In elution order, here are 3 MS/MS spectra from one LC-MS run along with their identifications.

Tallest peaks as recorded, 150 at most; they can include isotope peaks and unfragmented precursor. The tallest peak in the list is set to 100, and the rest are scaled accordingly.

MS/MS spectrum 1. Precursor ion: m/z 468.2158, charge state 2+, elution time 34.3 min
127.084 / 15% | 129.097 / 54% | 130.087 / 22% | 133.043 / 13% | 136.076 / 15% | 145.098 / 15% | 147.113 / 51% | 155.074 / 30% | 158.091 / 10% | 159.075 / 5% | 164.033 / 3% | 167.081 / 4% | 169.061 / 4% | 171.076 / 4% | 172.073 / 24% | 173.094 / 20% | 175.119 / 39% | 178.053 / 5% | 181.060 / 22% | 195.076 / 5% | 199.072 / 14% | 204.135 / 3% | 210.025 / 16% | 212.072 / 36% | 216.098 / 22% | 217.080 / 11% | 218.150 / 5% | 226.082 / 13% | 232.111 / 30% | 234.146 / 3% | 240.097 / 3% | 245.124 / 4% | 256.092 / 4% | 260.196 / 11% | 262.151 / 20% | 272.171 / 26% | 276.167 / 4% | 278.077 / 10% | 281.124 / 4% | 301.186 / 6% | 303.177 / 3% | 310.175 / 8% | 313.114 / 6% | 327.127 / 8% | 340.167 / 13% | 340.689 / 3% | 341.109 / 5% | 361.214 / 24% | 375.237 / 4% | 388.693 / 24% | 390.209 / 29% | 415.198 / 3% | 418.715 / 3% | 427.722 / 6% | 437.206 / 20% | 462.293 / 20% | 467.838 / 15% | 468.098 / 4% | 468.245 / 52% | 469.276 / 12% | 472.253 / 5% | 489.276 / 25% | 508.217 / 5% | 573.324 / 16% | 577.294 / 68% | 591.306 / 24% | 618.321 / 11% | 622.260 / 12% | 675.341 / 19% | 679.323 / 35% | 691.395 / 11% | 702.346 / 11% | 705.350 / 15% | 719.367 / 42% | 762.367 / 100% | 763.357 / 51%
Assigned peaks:
158.091 → y1-NH3
175.119 → y1
276.167 → y2
375.237 → y3
472.253 → y4-NH3
489.276 → y4
618.321 → y5
675.341 → y6
762.367 → y7
ID: (ac)-MSGENVTR, confident, 99%
Error: -0.8 ppm | Residues the ladder does not order: none

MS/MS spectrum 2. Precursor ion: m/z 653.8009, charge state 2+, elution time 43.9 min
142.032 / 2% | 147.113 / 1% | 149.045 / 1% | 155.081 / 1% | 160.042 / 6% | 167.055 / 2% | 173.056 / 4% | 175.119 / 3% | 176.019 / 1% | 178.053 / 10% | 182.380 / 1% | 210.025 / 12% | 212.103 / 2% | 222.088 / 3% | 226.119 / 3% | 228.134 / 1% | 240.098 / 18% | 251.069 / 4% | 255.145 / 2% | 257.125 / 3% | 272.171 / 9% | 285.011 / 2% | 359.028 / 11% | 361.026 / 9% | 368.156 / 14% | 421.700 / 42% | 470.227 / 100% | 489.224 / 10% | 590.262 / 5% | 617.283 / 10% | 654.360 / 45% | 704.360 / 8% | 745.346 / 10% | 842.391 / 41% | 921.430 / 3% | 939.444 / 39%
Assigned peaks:
155.081 → int(PG)
175.119 → y1
212.103 → a2
222.088 → b2-H2O
226.119 → int(QP)
240.098 → b2
255.145 → y2-NH3
257.125 → int(QQ)
272.171 → y2
368.156 → b3
421.700 → y8++
470.227 → y9++
489.224 → y4
617.283 → y5
745.346 → y7
842.391 → y8
939.444 → y9
ID: (pyro)-QQQPPGAQGC(cam)PR, confident, 99%
Error: -0.9 ppm | Residues the ladder does not order: Q1-Q2, G6-A7, G9-C10

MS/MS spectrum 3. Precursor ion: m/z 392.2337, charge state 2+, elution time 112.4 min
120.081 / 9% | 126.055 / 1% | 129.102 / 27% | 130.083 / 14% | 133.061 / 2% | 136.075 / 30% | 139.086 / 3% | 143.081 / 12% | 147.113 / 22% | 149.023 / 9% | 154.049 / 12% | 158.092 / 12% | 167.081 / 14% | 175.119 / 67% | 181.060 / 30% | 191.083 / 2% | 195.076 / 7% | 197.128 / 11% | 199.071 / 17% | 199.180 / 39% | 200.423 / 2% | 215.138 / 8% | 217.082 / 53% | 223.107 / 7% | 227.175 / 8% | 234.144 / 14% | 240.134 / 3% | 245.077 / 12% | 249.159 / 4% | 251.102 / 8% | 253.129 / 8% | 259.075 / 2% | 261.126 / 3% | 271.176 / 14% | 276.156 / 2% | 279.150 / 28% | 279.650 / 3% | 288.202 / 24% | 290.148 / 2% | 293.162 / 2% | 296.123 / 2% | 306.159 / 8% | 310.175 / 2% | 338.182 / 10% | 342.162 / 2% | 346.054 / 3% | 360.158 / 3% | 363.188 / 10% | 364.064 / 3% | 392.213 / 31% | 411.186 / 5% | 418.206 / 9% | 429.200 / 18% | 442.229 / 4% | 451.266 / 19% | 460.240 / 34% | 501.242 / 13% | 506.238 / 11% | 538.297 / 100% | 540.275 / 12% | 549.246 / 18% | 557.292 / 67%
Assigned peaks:
129.102 → y1-H2O
147.113 → y1
199.180 → a2
227.175 → b2
276.156 → y2
279.150 → y5++
279.650 → y5++ isotope
363.188 → y3
411.186 → int(PPSE)
442.229 → y4-H2O
460.240 → y4
557.292 → y5
ID: LLPPSEK, confident, 98%
Error: -1.2 ppm | Residues the ladder does not order: none

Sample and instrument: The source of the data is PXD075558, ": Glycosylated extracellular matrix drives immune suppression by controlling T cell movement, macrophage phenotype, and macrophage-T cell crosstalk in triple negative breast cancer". Sample from Homo sapiens. The proteins had been digested by trypsin. Measurements were performed with Q Exactive as the instrument.